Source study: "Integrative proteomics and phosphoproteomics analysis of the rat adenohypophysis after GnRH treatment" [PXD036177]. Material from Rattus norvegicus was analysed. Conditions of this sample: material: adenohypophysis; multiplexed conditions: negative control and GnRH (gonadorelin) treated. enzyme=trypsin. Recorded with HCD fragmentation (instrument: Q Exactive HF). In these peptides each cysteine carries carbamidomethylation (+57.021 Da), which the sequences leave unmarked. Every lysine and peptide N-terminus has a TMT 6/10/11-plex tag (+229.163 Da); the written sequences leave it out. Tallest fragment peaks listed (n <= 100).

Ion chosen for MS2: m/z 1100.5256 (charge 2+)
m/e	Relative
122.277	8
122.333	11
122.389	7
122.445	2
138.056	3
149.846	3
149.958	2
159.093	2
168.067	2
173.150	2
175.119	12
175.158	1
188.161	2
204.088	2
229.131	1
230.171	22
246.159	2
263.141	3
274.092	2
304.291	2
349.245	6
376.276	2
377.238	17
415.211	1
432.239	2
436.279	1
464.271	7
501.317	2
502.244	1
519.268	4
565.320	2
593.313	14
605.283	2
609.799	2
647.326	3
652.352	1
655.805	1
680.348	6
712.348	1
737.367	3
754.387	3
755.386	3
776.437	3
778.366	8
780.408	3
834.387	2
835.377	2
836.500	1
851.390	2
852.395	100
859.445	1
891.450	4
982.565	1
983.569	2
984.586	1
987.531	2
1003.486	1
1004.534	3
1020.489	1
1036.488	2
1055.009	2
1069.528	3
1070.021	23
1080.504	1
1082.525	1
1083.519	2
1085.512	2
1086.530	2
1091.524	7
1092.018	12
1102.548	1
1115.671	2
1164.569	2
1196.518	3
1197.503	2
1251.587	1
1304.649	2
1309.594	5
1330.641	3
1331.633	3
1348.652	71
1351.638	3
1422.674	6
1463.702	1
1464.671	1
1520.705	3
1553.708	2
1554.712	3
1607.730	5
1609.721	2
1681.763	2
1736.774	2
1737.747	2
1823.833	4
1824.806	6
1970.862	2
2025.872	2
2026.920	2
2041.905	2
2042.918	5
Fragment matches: y1 +R 175.119; y2 +A 246.159; y3 +W 432.239; y4 +S 519.268; y5 +Q 647.326; y6 +M 778.366; y7 +I 891.450; y8 +L 1004.534; y9 +C 1164.569; y10 +S 1251.587; y11 +P 1348.652; y13 +GD 1520.705; y14 +S 1607.730; y15 +E 1736.774; b1 +F 377.238; b2 +S 464.271; b3 +E 593.313; b4 +S 680.348; b5 +G 737.367; b6 +D 852.395; b8 +PS 1036.488; b9 +C 1196.518; b10 +L 1309.594; b11 +I 1422.674; b12 +M 1553.708; b13 +Q 1681.763; y2-NH3 229.131; y3-NH3 415.211; y4-NH3 502.244; y11-H2O 1330.641; y11-NH3 1331.633; b6-H2O 834.387; a1 349.245; a2 436.279; a3 565.320; a4 652.352; precursor-H2O^2 1091.524; precursor-NH3^2 1092.018; Imm-W 159.093; intact tag 230.171; b12 iso1 1554.712
What it could be:
1. FSESGDPSCLIMQSWAR 99%
Molecular formula: C92[13C]4H147N24[15N]O30S2; Theoretical neutral mass: 2199.0292 Da; Share of listed intensity explained: 69%; Bond coverage: 16 of 16; Organism: Rattus norvegicus; Measured neutral mass: 2199.037 Da